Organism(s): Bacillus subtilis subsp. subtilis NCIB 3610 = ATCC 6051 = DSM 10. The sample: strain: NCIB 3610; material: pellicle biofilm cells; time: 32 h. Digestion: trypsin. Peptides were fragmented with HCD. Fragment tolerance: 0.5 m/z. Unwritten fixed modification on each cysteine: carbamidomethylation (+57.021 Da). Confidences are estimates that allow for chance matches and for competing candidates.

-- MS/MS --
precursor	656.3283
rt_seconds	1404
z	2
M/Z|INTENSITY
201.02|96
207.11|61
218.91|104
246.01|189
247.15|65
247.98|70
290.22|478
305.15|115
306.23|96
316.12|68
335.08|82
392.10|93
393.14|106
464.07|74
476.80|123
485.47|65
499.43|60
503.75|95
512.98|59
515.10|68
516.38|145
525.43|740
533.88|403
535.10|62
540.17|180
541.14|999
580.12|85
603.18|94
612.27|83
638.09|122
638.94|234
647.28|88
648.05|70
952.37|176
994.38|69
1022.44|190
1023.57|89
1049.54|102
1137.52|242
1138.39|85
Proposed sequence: MNPPLRSPEDR
Estimated confidence: 99%
Modified residues: none | Backbone bonds with an ion: 6 of 10 | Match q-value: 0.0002 | From protein: Dihydroorotase (pyrC, P25995) | Location: 276-286 | Organism: Bacillus subtilis | Observed mass: 1310.642 Da | Order not shown by the fragments: M1-N2, P4-R6, P8-E9
Annotation:
246.01: b2
290.22: y2
485.47: y8^2
516.38: y4
533.88: y9^2
603.18: y5
647.28: precursor-H2O^2
952.37: y8-NH3
994.38: a9
1022.44: b9
1023.57: b9 iso1
1049.54: y9-NH3
1137.52: b10
1138.39: b10 iso1